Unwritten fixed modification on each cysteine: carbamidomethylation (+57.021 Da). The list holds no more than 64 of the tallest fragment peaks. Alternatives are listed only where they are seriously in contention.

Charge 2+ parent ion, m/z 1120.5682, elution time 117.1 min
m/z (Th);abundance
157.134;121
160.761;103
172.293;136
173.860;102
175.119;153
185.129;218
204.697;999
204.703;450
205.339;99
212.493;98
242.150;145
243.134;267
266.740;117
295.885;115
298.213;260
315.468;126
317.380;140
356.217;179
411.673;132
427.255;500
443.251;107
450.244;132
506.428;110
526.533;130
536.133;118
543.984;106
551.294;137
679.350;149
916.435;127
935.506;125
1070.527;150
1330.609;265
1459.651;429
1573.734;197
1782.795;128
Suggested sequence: ALLELQLEMEDLYQTFQR (99%)
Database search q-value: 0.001; Measured neutral mass: 2239.122 Da; Residues whose order the peaks leave open: A1-L2, L5-L7, M9-E10, D11-Y13, F16-Q17
Ion assignments:
mz,ion
175.119,y1
450.244,y3
551.294,y4
679.350,y5
1070.527,y8
1330.609,y10
1459.651,y11
185.129,b2
298.213,b3
427.255,b4
157.134,a2
356.217,internal-LLE

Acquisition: enzyme=trypsin. The mass spectrometer was Q Exactive.